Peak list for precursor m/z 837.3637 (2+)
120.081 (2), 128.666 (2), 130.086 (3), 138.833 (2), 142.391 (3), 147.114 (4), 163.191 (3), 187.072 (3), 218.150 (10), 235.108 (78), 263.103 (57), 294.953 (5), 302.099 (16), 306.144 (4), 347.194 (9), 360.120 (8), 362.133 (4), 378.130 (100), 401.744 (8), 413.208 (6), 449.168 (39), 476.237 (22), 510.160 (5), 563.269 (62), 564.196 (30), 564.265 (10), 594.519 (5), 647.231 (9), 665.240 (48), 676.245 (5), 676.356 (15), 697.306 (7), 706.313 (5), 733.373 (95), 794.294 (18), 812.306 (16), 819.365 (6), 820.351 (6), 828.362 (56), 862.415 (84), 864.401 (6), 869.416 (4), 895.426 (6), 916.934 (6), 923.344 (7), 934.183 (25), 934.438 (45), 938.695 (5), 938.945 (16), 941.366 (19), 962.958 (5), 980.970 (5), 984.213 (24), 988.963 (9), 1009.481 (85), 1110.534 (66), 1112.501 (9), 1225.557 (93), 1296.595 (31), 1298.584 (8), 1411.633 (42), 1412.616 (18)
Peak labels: 147.114 is y1 +K, 218.150 is y2 +A, 347.194 is y3 +E, 476.237 is y4 +E, 563.269 is y5 +S, 676.356 is y6 +L, 733.373 is y7 +G, 862.415 is y8 +E, 1009.481 is y9 +F, 1110.534 is y10 +T, 1225.557 is y11 +D, 1296.595 is y12 +A, 1411.633 is y13 +D, 706.313 is y13²⁺, 263.103 is b2 +DF, 378.130 is b3 +D, 449.168 is b4 +A, 564.196 is b5 +D, 665.240 is b6 +T, 812.306 is b7 +F, 941.366 is b8 +E, 130.086 is y1-NH3, 697.306 is y13-H2O²⁺, 360.120 is b3-H2O, 647.231 is b6-H2O, 794.294 is b7-H2O, 923.344 is b8-H2O, 235.108 is a2, 828.362 is precursor-H2O²⁺, 187.072 is int. DA, 302.099 is int. DAD, 120.081 is imm F
Candidate sequences:
1. DFDADTFEGLSEEAK (confident)
Chemical formula: C72H104N16O30
Monoisotopic mass: 1672.7104 Da
Bond coverage: 13 of 14
Protein: Myosin light chain kinase 3 (MYLK3, Q32MK0)
Protein's organism: Homo sapiens
Precursor neutral mass: 1672.713 Da
Order not shown by the fragments: D1-F2

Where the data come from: Species: Homo sapiens. Dissociation method: HCD.